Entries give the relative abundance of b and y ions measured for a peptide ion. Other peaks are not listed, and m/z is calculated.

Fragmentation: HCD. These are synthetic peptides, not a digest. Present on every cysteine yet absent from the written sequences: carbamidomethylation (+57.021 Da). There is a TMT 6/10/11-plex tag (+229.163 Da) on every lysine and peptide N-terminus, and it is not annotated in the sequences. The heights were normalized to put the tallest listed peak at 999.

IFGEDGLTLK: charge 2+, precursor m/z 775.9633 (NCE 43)
343.254	999	b1
376.276	779	y1
489.360	260	y2
490.323	190	b2
547.344	110	b3
590.407	240	y3
676.387	100	b4
703.492	40	y4
760.513	250	y5
791.414	290	b5
848.435	170	b6
875.540	60	y6
961.519	90	b7
1004.583	20	y7
1061.604	50	y8
1062.567	80	b8
1175.651	20	b9
1208.672	70	y9

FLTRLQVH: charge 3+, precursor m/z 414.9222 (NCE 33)
156.077	999	y1
255.145	90	y2
374.239	170	b4(2+)
377.239	160	b1
383.204	10	y3
430.781	100	b5(2+)
433.764	20	y7(2+)
490.323	130	b2
494.811	919	b6(2+)
544.345	250	b7(2+)
591.370	40	b3
753.437	20	y6
866.521	30	y7
988.614	40	b6

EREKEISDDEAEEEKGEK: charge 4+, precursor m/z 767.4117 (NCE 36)
359.213	86	b1
376.276	342	y1
460.302	342	y4(2+)
501.311	114	b4(2+)
505.318	57	y2
515.314	57	b2
524.824	342	y5(2+)
562.340	314	y3
565.832	428	b5(2+)
589.345	314	y6(2+)
622.374	143	b6(2+)
653.866	114	y7(2+)
665.890	57	b7(2+)
689.385	257	y8(2+)
723.404	999	b8(2+)
753.906	628	y9(2+)
780.917	999	b9(2+)
808.430	86	y15(3+)
811.420	542	y10(2+)
835.769	143	b15(3+)
845.438	200	b10(2+)
851.444	114	y16(3+)
868.933	86	y11(2+)
880.957	57	b11(2+)
897.790	171	b17(3+)
903.478	86	y17(3+)
912.449	114	y12(2+)
945.478	114	b12(2+)
968.991	86	y13(2+)
1010.000	86	b13(2+)
1074.521	57	b14(2+)

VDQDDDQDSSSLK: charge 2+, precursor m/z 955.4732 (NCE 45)
329.239	380	b1
376.276	490	y1
444.266	999	b2
489.360	130	y2
572.324	130	b3
576.392	100	y3
663.424	70	y4
687.351	230	b4
750.456	130	y5
802.378	180	b5
865.483	30	y6
917.405	200	b6
993.541	20	y7
1045.464	30	b7
1160.490	70	b8

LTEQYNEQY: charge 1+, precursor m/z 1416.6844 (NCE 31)
310.140	10	y2
343.254	320	b1
444.302	250	b2
573.345	659	b3
701.403	999	b4
864.466	539	b5
978.509	579	b6
1107.552	629	b7
1235.611	360	b8

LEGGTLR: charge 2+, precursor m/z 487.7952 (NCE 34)
175.119	999	y1
288.203	90	y2
343.254	170	b1
472.297	330	b2
503.294	360	y5
529.318	90	b3
586.340	250	b4
632.336	290	y6
687.387	959	b5
800.472	390	b6

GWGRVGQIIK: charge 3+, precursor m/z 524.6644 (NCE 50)
287.192	484	b1
343.700	131	b4(2+)
376.276	999	y1
421.745	40	b6(2+)
473.271	424	b2
485.775	182	b7(2+)
489.360	666	y2
530.292	373	b3
542.317	30	b8(2+)
550.361	10	y8(2+)
602.444	182	y3
730.502	30	y4
842.483	192	b6
886.592	40	y6
970.542	61	b7
1083.626	20	b8